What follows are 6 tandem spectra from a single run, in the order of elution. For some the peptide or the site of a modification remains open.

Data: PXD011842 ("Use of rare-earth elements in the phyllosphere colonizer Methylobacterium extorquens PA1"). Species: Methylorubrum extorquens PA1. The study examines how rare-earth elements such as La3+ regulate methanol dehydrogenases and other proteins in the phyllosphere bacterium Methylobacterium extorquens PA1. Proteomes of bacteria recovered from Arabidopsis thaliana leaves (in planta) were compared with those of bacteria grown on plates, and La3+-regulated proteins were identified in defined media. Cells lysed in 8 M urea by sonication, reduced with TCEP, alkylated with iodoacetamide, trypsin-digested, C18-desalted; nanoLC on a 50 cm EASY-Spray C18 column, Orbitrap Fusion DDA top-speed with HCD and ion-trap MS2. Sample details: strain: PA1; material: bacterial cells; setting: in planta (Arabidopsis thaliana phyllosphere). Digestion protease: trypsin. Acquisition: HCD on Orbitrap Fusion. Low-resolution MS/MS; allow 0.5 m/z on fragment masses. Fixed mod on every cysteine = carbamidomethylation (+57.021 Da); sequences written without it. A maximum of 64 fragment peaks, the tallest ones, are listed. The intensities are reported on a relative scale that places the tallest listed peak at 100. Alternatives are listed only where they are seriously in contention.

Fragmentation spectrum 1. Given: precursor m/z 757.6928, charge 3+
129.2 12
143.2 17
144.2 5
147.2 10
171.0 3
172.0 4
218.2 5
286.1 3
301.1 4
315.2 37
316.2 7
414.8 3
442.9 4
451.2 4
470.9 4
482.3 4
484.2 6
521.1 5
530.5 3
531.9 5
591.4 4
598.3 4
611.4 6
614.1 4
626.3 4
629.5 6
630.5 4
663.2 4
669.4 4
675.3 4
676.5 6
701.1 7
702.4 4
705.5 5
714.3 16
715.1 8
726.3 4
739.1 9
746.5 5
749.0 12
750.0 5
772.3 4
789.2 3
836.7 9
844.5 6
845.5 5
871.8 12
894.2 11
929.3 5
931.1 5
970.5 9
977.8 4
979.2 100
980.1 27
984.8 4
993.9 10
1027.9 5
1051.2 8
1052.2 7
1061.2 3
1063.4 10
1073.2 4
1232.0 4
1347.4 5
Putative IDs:
1) GIDEN[+0.9840]GRPIYDDANRPGDPAK 0.80
Ion assignments:
mz,ion
129.2,y1-H2O
143.2,a2
147.2,y1
171.0,b2
218.2,y2
286.1,b3
315.2,y3
726.3,b7-NH3
739.1,y20+++
844.5,b15++
871.8,y16++
979.2,b18++
993.9,y18++
1051.2,y19++
1063.4,b20++

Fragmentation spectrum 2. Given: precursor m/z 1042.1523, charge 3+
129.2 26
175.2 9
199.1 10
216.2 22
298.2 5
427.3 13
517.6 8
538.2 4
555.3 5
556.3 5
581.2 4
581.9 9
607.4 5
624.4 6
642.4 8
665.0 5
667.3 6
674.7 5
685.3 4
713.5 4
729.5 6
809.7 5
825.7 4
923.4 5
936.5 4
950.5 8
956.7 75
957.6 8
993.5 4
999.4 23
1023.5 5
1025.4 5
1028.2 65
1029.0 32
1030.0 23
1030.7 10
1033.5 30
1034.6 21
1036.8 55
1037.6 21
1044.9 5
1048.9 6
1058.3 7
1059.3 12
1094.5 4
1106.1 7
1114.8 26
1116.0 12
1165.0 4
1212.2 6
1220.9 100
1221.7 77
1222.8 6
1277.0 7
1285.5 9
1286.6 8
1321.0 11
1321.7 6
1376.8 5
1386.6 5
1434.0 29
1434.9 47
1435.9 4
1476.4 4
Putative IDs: no confident match

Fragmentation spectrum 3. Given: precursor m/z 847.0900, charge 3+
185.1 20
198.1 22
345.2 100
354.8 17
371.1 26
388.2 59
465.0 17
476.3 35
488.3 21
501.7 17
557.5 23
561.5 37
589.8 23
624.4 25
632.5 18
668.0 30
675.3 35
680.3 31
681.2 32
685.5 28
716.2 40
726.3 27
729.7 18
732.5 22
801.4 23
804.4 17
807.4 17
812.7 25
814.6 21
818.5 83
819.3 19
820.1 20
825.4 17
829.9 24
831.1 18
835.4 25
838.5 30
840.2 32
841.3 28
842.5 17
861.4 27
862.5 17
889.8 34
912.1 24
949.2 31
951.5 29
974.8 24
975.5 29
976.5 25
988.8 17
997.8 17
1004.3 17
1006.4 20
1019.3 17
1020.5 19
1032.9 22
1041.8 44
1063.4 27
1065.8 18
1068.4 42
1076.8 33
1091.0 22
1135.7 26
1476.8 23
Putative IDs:
1) [+43.0058]-TAVVDREHLGGICLNWGCIPTK 0.85
Ion assignments:
mz,ion
198.1,b2-H2O
345.2,y3
476.3,b8++
488.3,y8++
561.5,b10++
589.8,b11++
675.3,y6
681.2,y11++
685.5,b6
726.3,b13++
732.5,b19+++
840.2,b15++
861.4,y7
862.5,y7 13C
951.5,b8
975.5,y8
1006.4,y17++
1041.8,b18++

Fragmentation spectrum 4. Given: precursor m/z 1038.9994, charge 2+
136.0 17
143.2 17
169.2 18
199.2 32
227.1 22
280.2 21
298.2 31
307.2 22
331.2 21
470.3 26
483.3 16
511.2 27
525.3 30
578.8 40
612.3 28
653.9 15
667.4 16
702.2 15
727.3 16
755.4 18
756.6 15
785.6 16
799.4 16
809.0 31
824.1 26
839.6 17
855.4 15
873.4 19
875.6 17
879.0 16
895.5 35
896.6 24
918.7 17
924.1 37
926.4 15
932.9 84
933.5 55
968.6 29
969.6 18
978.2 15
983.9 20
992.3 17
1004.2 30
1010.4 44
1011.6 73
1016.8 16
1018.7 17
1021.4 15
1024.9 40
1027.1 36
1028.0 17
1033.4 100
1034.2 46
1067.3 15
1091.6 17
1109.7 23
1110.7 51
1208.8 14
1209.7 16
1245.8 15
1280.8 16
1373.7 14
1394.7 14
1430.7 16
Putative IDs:
1) AAAPEAGDDAVVN[+0.9840]GLLSAFCK 0.95
Ion assignments:
mz,ion
143.2,b2
307.2,y2
483.3,a6
511.2,b6
525.3,y4
612.3,y5
755.4,y14++
895.5,y8
896.6,y8 13C
932.9,y18++
968.6,b11
969.6,b11 13C
1010.4,y9
1091.6,y10-H2O
1109.7,y10
1208.8,y11
1394.7,y13

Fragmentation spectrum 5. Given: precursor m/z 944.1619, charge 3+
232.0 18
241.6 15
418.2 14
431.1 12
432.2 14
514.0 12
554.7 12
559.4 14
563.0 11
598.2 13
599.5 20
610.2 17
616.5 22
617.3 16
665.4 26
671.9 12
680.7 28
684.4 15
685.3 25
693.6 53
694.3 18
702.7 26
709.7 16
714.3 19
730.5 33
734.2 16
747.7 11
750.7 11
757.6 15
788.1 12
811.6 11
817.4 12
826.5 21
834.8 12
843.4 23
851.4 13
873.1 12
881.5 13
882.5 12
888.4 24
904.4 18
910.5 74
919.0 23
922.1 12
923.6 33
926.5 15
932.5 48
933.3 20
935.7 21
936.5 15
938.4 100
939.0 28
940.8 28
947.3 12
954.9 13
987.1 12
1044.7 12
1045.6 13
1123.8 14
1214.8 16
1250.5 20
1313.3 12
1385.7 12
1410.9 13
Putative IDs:
1) GIVFVAGHTFDTTGVLGLSNLNGQQAGR isolated at M+1 0.90
Ion assignments:
mz,ion
232.0,y2
431.1,y4
559.4,y5
616.5,y6 or a7
693.6,b14-H2O++
702.7,b14++
714.3,y14++
730.5,y7
826.5,y8-NH3
843.4,y8
1044.7,y10
1214.8,y12
1385.7,b14-H2O

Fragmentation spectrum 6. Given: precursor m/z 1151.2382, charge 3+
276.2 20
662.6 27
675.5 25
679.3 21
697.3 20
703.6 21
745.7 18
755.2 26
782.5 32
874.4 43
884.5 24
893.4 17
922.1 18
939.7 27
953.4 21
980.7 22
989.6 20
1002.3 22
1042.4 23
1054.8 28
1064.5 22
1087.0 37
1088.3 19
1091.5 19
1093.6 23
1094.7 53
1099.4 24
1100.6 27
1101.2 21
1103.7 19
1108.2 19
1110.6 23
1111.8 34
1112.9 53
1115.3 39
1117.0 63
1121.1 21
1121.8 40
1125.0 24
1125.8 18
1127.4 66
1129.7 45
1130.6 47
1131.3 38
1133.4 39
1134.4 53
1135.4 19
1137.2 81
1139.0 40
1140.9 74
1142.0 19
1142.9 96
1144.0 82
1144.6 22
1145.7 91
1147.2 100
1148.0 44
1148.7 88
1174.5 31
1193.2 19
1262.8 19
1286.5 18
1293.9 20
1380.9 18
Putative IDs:
1) N[+0.9840]AEGASWAKPNWPVVANGEIVSALDGNWGALEK 0.25
2) NAEGASWAKPN[+0.9840]WPVVANGEIVSALDGNWGALEK 0.15
3) NAEGASWAKPNWPVVAN[+0.9840]GEIVSALDGNWGALEK 0.05
Ion assignments (top candidate):
mz,ion
276.2,y2
703.6,y6
874.4,y8
989.6,y9
1127.4,b11